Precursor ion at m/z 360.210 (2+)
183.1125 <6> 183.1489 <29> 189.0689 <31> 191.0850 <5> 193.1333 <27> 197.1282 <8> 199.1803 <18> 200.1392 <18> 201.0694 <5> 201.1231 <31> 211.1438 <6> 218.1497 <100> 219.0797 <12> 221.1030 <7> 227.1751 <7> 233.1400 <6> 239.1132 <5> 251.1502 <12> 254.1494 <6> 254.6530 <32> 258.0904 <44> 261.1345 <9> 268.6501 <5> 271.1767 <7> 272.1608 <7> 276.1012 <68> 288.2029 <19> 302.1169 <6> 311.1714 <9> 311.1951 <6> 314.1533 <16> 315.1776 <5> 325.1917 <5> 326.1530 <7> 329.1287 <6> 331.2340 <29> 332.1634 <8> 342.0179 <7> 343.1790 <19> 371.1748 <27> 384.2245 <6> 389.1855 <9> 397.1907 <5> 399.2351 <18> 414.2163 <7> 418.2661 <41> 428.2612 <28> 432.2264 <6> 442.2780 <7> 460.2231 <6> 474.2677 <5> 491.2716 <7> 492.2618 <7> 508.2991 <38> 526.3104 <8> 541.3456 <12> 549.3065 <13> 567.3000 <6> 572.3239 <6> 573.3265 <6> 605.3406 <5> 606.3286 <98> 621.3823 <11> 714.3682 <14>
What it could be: {"LGMSLAK": "99%"}
Theoretical neutral mass: 718.4047 Da
Matched intensity: 49%
Cleavages seen: 5 of 6
Organism: Chlorobaculum tepidum
Observed mass: 718.405 Da
Residues the ladder does not order: A6-K7
Labelled peaks: y2 218.1497 | y6 606.3286 | int. GMS 276.1012 | int. GMS-18 258.0904 | y4 418.2661 | y2-17 201.1231 | y3 331.2340 | b4-18 371.1748 | y2-18 200.1392 | int. MSL-18 314.1533 | y5 549.3065 | b4 389.1855 | int. MSL 332.1634 | int. SLA 272.1608 | int. SLA-18 254.1494

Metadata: Organism: Chlorobaculum tepidum TLS. Lysis in S-TRAP buffer, TCEP/IAA, S-TRAP digestion, C18 desalting; nanoLC (C18, 45 min gradient for globules, 180 min for cells) on Orbitrap Fusion Lumos, DDA, HCD. Experimental condition: material: whole cell lysate; time: 40 hours post incubation. Protease: trypsin. MS/MS fragmentation: HCD.